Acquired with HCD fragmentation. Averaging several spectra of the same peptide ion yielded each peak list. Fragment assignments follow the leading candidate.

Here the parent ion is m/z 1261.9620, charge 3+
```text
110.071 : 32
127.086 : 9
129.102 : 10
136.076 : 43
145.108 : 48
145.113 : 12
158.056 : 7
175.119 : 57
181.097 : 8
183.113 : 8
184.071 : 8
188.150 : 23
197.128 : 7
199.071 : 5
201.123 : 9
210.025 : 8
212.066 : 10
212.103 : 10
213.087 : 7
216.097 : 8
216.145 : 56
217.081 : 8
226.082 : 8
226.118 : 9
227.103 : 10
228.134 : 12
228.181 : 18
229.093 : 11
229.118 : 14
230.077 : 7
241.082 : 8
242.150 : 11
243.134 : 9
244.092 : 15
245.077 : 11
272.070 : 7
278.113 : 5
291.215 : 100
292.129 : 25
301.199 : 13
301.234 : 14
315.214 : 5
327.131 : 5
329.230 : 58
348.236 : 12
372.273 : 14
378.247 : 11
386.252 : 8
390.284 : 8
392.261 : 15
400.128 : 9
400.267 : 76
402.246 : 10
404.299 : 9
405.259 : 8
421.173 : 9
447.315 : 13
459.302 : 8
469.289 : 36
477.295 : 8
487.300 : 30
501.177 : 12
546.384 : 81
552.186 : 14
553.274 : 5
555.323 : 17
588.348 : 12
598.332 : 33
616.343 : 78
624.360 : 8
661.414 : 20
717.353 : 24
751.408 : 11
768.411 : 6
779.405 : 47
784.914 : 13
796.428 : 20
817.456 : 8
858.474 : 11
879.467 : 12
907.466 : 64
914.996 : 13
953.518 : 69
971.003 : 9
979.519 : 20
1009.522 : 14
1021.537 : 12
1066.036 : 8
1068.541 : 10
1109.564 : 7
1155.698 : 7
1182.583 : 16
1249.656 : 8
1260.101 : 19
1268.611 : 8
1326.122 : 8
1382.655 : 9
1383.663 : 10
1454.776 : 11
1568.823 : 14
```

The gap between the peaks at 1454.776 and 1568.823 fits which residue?
Subtraction gives 114.047, which matches the residue mass of asparagine (N) (114.043).

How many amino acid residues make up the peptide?
A total of 28 residues.

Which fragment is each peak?
175.12 y1+ +R | 447.32 y2+ +K(itraq4) | 546.38 y3+ +V | 661.41 y4+ +D | 953.52 y6+ +YE | 1068.54 y7+ +D | 1182.58 y8+ +N | 1454.78 y9+ +K(itraq4) | 1568.82 y10+ +N | 784.91 y10++ | 915.00 y12++ +FI | 979.52 y13++ +E | 1268.61 y18++ | 1326.12 y19++ +D | 1382.66 y20++ +L | 216.15 b1+ +(itraq4)-A | 329.23 b2+ +L | 400.27 b3+ +A | 487.30 b4+ +S | 616.34 b5+ +E | 779.41 b6+ +Y | 907.47 b7+ +Q | 971.00 y13-NH3++ | 1260.10 y18-NH3++ | 469.29 b4-H2O+ | 598.33 b5-H2O+ | 188.15 a1+ | 301.23 a2+ | 372.27 a3+ | 459.30 a4+ | 588.35 a5+ | 751.41 a6+ | 879.47 a7+ | 199.07 SE-H2O internal | 201.12 LD-CO internal | 216.10 EN-CO internal | 217.08 SE internal | 226.08 EN-H2O internal | 228.13 IN internal | 229.12 LD internal | 230.08 ND internal | 242.15 QI internal | 244.09 EN internal | 245.08 DE internal | 278.11 NY internal | 292.13 YQ internal | 421.17 EYQ internal | 136.08 immonium Y | 145.11 whole tag

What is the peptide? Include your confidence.
1. (itraq4)-ALASEYQILDENYGDEFINK(itraq4)NDYEDVK(itraq4)R (99%)

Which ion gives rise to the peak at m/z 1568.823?
The signal at m/z 1568.823 is annotated y10+: the last 10 residues (NKNDYEDVKR), charge 1+.

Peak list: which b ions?
b1, b2, b3, b4, b5, b6 and b7.

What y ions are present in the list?
y1, y2, y3, y4, y6, y7, y8, y9, y10, y12, y13, y18, y19 and y20.